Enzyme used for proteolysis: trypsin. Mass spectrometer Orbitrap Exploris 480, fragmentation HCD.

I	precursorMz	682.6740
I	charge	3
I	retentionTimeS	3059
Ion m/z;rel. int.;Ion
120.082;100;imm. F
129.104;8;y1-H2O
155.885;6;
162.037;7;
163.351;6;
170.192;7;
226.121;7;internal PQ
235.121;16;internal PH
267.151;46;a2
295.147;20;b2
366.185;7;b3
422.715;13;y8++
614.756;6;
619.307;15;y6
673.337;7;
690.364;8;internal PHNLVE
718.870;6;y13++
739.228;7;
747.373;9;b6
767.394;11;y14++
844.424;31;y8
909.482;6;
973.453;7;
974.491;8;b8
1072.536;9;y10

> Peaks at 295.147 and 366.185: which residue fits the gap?
A difference of 71.038 is observed; it matches alanine (A), residue mass 71.037.

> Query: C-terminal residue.
The residue is lysine (K).

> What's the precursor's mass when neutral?
First m/z − 1.00728, then × 3: 2045.000 Da.

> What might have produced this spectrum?
FFAFPHNLVEPQSDVGNK (confident)

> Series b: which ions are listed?
b2, b3, b6 and b8.

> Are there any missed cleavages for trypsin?
Missed cleavages: none.

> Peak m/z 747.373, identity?
The peak at m/z 747.373 is the ion b6, which here means the first 6 residues (FFAFPH), charge 1+.

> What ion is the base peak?
The m/z 120.082 peak is imm. F, meaning the immonium ion of phenylalanine.